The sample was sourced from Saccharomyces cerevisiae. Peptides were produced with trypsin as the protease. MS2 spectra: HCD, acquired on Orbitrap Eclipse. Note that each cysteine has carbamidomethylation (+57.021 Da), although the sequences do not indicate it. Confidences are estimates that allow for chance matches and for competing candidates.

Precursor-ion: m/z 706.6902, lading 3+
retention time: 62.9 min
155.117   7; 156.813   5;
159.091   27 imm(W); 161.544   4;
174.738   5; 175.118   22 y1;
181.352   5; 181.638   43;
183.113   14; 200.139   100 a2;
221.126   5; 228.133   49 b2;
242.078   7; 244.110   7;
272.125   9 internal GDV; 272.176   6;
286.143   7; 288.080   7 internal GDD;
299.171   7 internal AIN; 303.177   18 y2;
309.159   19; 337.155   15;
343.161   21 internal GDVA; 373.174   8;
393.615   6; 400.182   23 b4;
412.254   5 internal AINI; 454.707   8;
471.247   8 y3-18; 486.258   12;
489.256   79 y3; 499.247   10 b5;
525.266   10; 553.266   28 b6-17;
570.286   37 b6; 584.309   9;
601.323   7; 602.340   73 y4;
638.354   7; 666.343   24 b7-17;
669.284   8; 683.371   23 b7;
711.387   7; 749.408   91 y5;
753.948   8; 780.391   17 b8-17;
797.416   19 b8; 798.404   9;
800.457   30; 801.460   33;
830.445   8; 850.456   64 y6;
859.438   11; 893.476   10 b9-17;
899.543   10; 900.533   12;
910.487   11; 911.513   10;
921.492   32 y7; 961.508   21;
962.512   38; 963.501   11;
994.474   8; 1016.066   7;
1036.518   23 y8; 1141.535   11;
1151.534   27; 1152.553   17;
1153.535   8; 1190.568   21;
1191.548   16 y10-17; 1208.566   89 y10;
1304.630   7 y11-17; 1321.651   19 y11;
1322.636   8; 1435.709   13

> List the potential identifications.
NIGDVAINIGDDATFLWQR [near certain]

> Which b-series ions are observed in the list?
b2, b4, b5, b6, b7 and b8.